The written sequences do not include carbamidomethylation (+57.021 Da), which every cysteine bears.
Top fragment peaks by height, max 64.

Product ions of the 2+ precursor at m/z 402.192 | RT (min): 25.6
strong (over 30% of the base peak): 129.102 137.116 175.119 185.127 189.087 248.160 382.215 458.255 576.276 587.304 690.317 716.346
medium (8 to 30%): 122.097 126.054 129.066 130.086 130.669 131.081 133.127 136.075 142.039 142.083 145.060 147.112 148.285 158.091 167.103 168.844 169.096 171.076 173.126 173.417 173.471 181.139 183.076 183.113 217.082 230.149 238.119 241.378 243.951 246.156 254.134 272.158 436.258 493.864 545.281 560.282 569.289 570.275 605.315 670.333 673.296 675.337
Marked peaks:
y1	185.127
y2	272.158
y4	458.255
y5	587.304
y6	716.346
b2	217.082
y5-H2O	569.289
y5-NH3	570.275
a2	189.087
Candidate: SEESVSR[Label:13C(6)15N(4)]
Confidence: 0.99
PTMs: a heavy SILAC label on R7
Formula: C24[13C]6H52N6[15N]4O15
Cleavages seen: 5 of 6
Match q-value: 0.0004
Source protein: Cytoskeleton-associated protein 4 (CKAP4, Q07065)
Species: Homo sapiens
Measured neutral mass: 802.369 Da

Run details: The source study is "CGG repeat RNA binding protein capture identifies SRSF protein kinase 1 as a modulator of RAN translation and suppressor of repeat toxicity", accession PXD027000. The sample originates from Homo sapiens. The study captures proteins bound to CGG repeat RNA inside cells to find regulators of repeat-associated non-AUG (RAN) translation in FXTAS. HEK293T cells were SILAC-labelled, with light cells expressing a PP7-tagged AUG-nLuc control RNA, medium cells a CGG100 repeat RNA and heavy cells a GGGGCC70 repeat RNA. Tagged RNAs were pulled down via FLAG-tagged PP7 coat protein under basal conditions or after thapsigargin-induced stress, in two independent experiments. Conditions of this sample: strain: HEK293T; material: cells; extract: FLAG pull-down of PP7-tagged RNA. The peptides result from digestion with trypsin. Precursors were fragmented using HCD; instrument: Orbitrap Fusion.